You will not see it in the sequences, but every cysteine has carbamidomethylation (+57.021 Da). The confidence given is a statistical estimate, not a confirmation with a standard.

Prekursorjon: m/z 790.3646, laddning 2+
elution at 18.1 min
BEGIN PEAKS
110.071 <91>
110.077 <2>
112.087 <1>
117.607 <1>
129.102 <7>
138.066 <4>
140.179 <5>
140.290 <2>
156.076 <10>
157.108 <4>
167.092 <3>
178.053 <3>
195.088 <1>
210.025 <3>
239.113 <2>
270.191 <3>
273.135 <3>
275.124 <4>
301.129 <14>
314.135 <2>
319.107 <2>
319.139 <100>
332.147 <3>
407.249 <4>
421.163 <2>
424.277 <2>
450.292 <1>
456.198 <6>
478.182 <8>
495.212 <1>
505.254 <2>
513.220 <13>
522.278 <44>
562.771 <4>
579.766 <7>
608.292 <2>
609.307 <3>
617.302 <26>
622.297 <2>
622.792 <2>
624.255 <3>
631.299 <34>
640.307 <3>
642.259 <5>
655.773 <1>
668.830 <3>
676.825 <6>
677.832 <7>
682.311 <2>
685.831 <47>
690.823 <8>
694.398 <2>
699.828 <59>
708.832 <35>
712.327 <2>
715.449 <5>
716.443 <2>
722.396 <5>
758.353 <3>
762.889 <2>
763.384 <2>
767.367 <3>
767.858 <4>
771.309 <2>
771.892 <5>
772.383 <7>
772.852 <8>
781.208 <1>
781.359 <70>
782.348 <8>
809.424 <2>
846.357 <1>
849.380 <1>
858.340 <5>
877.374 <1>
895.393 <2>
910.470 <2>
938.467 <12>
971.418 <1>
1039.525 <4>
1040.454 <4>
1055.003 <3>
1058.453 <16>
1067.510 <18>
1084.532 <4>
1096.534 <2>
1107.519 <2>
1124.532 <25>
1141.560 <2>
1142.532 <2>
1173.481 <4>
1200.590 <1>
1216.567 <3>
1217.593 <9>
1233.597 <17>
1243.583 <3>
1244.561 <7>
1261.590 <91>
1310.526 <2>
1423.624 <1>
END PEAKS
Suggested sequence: RLHDSISEEGHHY 99%
Chemical formula: C67H98N22O23; Monoisotopic mass: 1578.7175 Da; Matched intensity: 71%; Cleavages seen: 12 of 12; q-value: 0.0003; Protein's organism: Homo sapiens; Precursor neutral mass: 1578.715 Da; Termini: one end was not made by the enzyme; Order not fixed by the main ion series: none
Matched peaks: 110.07: immonium H, 112.09: immonium R-NH3, 167.09: int GH-CO, 195.09: int GH, 270.19: b2, 275.12: int HH, 301.13: y2-H2O, 319.14: y2, 332.15: int GHH, 407.25: b3, 456.20: y3, 495.21: y4-H2O, 505.25: b4-NH3, 513.22: y4, 522.28: b4, 562.77: b10²⁺, 609.31: b5, 622.30: b11-H2O²⁺, 622.79: b11-NH3²⁺, 624.26: y5-H2O, 631.30: b11²⁺, 642.26: y5, 655.77: y11²⁺, 690.82: b12-H2O²⁺, 694.40: a6, 699.83: b12²⁺, 722.40: b6, 771.31: y6, 781.36: precursor-H2O²⁺, 809.42: b7, 858.34: y7, 910.47: a8, 938.47: b8, 971.42: y8, 1040.45: y9-H2O, 1058.45: y9, 1067.51: b9, 1096.53: a10, 1124.53: b10, 1173.48: y10, 1233.60: a11, 1243.58: b11-H2O, 1244.56: b11-NH3, 1261.59: b11, 1310.53: y11, 1423.62: y12

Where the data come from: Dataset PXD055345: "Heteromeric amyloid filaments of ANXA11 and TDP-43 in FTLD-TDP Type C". The sample is from Homo sapiens. Sample details: material: prefrontal cortex, sarkosyl-insoluble filament extract; clinical group: FTLD-TDP type C; extract: sarkosyl-insoluble, chymotrypsin digest; fraction: 1. Proteins were digested with chymotrypsin. Acquisition: HCD on Q Exactive Plus.